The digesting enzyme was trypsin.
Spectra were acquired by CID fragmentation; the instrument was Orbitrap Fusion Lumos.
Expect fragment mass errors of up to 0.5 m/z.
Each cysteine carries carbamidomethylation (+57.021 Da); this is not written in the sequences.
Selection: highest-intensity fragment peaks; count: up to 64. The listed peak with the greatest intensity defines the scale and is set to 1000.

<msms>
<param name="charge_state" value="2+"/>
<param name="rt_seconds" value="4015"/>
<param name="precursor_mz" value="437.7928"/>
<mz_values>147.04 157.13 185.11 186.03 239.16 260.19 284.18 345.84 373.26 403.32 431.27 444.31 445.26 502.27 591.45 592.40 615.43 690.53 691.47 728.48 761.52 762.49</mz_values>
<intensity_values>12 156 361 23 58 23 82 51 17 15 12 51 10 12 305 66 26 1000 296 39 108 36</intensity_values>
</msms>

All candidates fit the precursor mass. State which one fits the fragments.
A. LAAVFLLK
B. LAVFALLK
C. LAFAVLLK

B

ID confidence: 99%
Ions assigned:
147.04: y1
260.19: y2
373.26: y3
444.31: y4
591.45: y5
690.53: y6
345.84: y6++
761.52: y7
185.11: b2
284.18: b3
431.27: b4
502.27: b5
615.43: b6
728.48: b7
157.13: a2
445.26: y4 13C
592.40: y5 13C
691.47: y6 13C
762.49: y7 13C